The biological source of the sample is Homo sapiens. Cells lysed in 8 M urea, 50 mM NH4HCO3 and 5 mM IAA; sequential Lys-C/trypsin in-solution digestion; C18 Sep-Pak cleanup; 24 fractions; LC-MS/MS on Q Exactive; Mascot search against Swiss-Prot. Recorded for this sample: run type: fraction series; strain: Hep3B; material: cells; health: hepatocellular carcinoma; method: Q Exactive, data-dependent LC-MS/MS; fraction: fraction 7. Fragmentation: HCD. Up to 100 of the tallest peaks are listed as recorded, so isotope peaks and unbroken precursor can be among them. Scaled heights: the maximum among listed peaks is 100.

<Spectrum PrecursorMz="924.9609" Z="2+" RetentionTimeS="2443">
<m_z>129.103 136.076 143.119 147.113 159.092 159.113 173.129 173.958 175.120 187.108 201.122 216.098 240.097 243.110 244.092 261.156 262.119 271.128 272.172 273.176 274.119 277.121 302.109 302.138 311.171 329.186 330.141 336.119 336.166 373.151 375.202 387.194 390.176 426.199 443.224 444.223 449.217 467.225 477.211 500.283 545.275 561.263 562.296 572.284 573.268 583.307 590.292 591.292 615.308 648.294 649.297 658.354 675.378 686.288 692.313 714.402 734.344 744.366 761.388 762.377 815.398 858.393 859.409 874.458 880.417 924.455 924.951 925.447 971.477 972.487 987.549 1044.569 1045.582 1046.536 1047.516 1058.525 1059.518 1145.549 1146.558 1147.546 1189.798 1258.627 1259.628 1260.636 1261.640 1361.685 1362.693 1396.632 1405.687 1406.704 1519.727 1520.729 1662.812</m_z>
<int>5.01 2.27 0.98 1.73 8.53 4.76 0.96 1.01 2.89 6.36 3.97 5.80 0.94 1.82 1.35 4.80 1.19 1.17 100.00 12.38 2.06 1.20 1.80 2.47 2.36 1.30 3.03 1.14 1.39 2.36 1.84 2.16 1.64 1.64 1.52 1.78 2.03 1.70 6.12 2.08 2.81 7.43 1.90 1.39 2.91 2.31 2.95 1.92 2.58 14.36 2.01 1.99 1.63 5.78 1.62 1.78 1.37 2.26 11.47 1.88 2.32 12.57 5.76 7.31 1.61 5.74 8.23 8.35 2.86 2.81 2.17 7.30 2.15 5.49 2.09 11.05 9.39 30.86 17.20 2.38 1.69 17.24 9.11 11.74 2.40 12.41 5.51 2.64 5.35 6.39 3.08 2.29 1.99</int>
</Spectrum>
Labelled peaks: [(175.120, "y1"), (272.172, "y2"), (387.194, "y3"), (500.283, "y4"), (615.308, "y5"), (744.366, "y6"), (858.393, "y7"), (971.477, "y8"), (1058.525, "y9"), (1145.549, "y10"), (573.268, "y10++"), (1258.627, "y11"), (1405.687, "y12"), (1519.727, "y13"), (201.122, "b2"), (329.186, "b3"), (443.224, "b4"), (590.292, "b5"), (815.398, "y14-H2O++"), (859.409, "y15-NH3++"), (311.171, "b3-H2O"), (426.199, "b4-NH3"), (572.284, "b5-H2O"), (173.129, "a2"), (562.296, "a5"), (924.455, "precursor++"), (216.098, "int(SQ)"), (243.110, "int(QN)"), (244.092, "int(NE)"), (262.119, "int(NF)"), (330.141, "int(SQN)"), (375.202, "int(NFL)"), (390.176, "int(QNF)"), (477.211, "int(SQNF)"), (273.176, "y2 isotope"), (591.292, "b5 isotope"), (924.951, "precursor++ isotope"), (925.447, "precursor++ 2nd isotope"), (972.487, "y8 isotope"), (1146.558, "y10 isotope"), (1259.628, "y11 isotope"), (1260.636, "y11 2nd isotope"), (1261.640, "y11 3rd isotope"), (1520.729, "y13 isotope")]
Best candidate: ISQNFLSSINEDIDPR picked at isotope +1
Match confidence: 90%
Explained intensity: 64%
Cleavages seen: 14 of 15
Protein's organism: Homo sapiens
Neutral mass: 1847.907 Da (M+1 peak)